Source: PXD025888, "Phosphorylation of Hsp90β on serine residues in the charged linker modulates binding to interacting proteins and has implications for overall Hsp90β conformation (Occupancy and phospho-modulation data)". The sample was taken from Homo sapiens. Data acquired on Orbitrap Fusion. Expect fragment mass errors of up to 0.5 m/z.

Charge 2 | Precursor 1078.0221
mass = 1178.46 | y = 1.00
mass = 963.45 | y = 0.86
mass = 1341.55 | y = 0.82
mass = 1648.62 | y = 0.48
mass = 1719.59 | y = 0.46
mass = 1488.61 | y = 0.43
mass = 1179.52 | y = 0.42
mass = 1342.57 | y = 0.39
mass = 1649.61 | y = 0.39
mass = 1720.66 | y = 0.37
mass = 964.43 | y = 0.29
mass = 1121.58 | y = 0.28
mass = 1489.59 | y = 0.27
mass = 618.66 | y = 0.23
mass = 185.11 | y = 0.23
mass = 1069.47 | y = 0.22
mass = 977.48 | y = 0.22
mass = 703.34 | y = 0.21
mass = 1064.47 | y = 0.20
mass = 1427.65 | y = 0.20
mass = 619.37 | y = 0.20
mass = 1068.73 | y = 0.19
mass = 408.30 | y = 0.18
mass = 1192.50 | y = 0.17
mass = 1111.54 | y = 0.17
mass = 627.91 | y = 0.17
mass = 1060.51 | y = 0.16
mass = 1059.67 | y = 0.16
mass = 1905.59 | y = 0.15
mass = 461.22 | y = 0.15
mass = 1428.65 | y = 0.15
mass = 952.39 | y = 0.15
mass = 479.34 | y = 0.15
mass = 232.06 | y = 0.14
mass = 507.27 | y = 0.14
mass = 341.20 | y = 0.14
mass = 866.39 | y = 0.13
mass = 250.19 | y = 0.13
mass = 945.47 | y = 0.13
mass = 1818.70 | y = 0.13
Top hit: K[Label:13C(6)15N(2)]LSVAC[Carbamidomethyl]FYGGTPYGGQFER[Label:13C(6)15N(4)]
Confidence: firm
Lower-ranked matches: nothing close
Chemical formula: C85[13C]12H141N19[15N]6O28S | Calculated monoisotopic mass: 2154.0323 Da | Mass error: -1.2 ppm | Bonds covered: 14 of 18 | Source protein: Nucleolar RNA helicase 2 (DDX21, Q9NR30) | Location: 286-304 | Precursor neutral mass: 2154.030 Da
Ions assigned: 1178.46 y11, 963.45 y8, 1341.55 y12, 1648.62 y14, 1719.59 y15, 1488.61 y13, 1179.52 y11 13C, 1342.57 y12 13C, 1649.61 y14 13C, 1720.66 y15 13C, 964.43 y8 13C, 1121.58 y10, 1489.59 y13 13C, 185.11 y1, 977.48 b8, 703.34 y6, 1064.47 y9, 1068.73 prec-H2O 2+, 408.30 a4, 1192.50 b11, 461.22 y3, 479.34 a5, 232.06 b2-H2O, 507.27 b5, 866.39 y7, 250.19 b2, 945.47 y8-H2O, 1818.70 y16